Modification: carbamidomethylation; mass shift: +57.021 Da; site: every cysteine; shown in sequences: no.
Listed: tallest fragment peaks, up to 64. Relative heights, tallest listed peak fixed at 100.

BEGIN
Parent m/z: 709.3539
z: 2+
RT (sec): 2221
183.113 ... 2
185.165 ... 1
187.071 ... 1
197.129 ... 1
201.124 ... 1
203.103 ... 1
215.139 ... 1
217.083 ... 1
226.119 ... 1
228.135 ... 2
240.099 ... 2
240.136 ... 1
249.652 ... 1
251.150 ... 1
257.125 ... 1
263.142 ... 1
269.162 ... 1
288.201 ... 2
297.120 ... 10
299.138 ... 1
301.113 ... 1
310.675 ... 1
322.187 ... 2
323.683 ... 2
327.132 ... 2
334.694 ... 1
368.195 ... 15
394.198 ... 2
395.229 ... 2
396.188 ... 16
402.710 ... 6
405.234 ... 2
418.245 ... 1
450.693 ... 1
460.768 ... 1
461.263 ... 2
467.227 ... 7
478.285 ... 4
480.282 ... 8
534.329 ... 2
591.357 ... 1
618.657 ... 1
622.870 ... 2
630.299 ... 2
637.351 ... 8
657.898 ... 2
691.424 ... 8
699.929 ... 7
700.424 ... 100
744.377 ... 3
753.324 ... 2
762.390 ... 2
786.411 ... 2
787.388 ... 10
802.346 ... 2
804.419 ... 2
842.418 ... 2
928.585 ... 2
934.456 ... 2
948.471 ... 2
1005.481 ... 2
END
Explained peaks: y3+ = 478.285, y6+ = 804.419, y6++ = 402.710, b2+ = 240.099, b3+ = 297.120, b4+ = 396.188, b5+ = 467.227, y3-NH3+ = 461.263, y6-H2O+ = 786.411, y6-NH3+ = 787.388, y6-NH3++ = 394.198, y7-NH3+ = 934.456, a4+ = 368.195, internal GVA = 228.135, internal PND = 327.132, internal PNDFR = 630.299
ID: [Gln->pyro-Glu]-QQGVAFPNDFRR (confidence 98%)
Modified residues: cyclisation to pyroglutamate on the N-terminus
Molecular formula: C63H92N20O18
Theoretical neutral mass: 1416.6898 Da
Matched intensity: 31%
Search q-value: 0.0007
Observed mass: 1416.693 Da
Order taken from the database: Q1-Q2, P7-D9, F10-R12

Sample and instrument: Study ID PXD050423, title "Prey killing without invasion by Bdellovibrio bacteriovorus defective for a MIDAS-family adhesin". Sample conditions: organism: Escherichia coli prey with Bdellovibrio bacteriovorus predator; strain: B. bacteriovorus HD100 Δbd0875 on E. coli S17-1; material: empty bdelloplasts enriched by Percoll gradient; genotype: predator deletion of bd0875 (MIDAS adhesin). Enzyme: trypsin. How were the spectra acquired? On Q Exactive, using HCD.